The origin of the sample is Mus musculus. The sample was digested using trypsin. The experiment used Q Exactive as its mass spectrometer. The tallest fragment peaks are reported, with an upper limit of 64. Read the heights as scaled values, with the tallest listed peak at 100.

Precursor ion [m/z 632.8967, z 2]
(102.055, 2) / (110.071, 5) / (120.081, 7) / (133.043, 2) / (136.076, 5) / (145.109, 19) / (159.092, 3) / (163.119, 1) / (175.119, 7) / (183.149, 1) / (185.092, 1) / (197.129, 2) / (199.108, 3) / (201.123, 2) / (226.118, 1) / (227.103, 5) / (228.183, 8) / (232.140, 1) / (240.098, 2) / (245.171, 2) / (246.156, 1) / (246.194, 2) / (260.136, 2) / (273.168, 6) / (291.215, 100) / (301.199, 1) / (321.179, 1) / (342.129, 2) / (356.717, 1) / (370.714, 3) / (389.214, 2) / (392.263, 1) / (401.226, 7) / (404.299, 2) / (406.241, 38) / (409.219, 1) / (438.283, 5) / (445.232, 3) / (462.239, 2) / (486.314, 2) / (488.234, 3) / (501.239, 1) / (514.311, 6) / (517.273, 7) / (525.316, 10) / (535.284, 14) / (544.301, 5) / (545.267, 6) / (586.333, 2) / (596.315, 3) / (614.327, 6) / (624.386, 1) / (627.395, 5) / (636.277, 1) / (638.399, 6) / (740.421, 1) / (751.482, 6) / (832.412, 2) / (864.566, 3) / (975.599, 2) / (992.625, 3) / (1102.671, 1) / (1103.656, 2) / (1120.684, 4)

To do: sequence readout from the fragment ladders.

The precursor sits at m/z 632.8967 with charge 2+, so the neutral mass is 1263.779 Da.

Starting from water plus a proton (19.018), the y series reads from the C-terminus:
y1 291.215: +272.197 = K(+144.10)
y2 438.283: +147.068 = F
y3 525.316: +87.033 = S
y4 638.399: +113.083 = L/I
y5 751.482: +113.083 = L/I
y6 864.566: +113.084 = L/I
y7 992.625: +128.059 = Q
From the final y ion to the full peptide (MH+): 272.16 = Q with the terminal +144.10

b series, read from the N-terminus, beginning at a proton (1.007):
b1 273.168: +272.161 = Q with the terminal +144.10
b2 401.226: +128.058 = Q
b3 514.311: +113.085 = L/I
b4 627.395: +113.084 = L/I

Peptide matched to the spectrum: (itraq4)-QQILLSFK(itraq4), computed mass 1263.779 Da. These steps cannot tell L from I.

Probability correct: 0.99
Annotation: immonium F at 120.08, whole tag at 145.11, internal LS at 201.12, a1 at 245.17, b1 at 273.17, y1 at 291.22, b2 at 401.23, y2 at 438.28, a3 at 486.31, b3 at 514.31, y3 at 525.32, p-NH3++ at 624.39, b4 at 627.40, y4 at 638.40, y5 at 751.48, y6 at 864.57, y7-NH3 at 975.60, y7 at 992.63